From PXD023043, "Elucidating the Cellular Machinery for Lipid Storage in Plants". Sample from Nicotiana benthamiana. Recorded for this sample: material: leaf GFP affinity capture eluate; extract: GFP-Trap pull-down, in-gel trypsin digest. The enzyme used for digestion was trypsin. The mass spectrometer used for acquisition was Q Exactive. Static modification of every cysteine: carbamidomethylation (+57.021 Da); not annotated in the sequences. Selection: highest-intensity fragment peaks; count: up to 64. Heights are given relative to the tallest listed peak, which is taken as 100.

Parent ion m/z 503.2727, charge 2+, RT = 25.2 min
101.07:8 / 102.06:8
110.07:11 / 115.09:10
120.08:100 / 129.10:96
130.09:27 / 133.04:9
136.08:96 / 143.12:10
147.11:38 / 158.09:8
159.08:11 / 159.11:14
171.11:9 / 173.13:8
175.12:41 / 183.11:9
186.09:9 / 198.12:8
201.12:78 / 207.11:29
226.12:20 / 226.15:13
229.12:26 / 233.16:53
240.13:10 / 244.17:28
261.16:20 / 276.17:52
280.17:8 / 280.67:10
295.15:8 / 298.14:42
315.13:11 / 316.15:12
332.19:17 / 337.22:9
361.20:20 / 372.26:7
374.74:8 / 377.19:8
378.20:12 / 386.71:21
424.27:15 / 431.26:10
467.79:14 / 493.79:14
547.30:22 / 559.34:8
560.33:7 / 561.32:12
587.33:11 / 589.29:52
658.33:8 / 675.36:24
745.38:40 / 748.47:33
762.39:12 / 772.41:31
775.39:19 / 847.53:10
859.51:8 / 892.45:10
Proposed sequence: LFGQEVANK
Confidence in the match: 99%
Mods: none
Monoisotopic mass: 1004.5291 Da
Bond coverage: 6 of 8
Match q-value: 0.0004
Ion assignments: 101.07: imm Q; 102.06: imm E; 120.08: imm F; 129.10: y1-H2O; 130.09: y1-NH3; 147.11: y1; 233.16: a2; 261.16: b2; 315.13: internal-GQE; 332.19: y3; 431.26: y4; 745.38: b7; 892.45: y8